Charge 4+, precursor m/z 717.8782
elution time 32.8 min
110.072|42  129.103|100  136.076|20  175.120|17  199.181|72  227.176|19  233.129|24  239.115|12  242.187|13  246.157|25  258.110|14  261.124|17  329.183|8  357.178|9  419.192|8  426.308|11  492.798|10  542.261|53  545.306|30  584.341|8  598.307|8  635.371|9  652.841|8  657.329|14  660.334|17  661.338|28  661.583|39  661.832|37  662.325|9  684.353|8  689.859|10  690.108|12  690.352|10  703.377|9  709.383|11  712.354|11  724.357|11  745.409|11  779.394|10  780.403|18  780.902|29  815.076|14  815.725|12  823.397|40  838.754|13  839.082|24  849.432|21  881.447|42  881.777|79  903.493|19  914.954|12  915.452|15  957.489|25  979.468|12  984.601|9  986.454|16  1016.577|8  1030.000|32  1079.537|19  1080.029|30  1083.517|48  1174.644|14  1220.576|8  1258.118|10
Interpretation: IIKAADVVTEMHLINHPYYDGVE(+14.02)AR
Estimated probability: 85%
Calculated monoisotopic mass: 2867.4640 Da | Share of listed intensity explained: 68% | Bonds covered: 18 of 24 | Observed mass: 2867.484 Da
Peak identities:
110.072 imm(H)
136.076 imm(Y)
175.120 y1+
199.181 a2+
227.176 b2+
233.129 internal PY-CO
242.187 internal IK
246.157 y2+
258.110 internal AAD
261.124 internal PY
357.178 internal AADV
426.308 b4+
542.261 y9++
545.306 y5+
660.334 y6+
661.338 y23++++
661.583 y23++++ iso1
661.832 y23++++ iso2
724.357 y12++
780.902 y13++
815.076 y21+++
823.397 y7+
838.754 y22+++
839.082 y22+++ iso1
849.432 y14++
881.447 y23+++
881.777 y23+++ iso1
914.954 y15++
915.452 y15++ iso1
979.468 y16++
986.454 y8+
1030.000 y17++
1079.537 y18++
1083.517 y9+
1220.576 y10+

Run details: organism=Desulfofundulus sp. TPOSR. The sample: strain: TPOSR (DSM 110707); genome: GCF_011393055.1; material: cells; treatment: lactate (20 mM) as electron donor; time: mid-exponential phase. Protein cleavage by trypsin. Acquisition details: instrument Orbitrap Exploris 480, fragmentation HCD.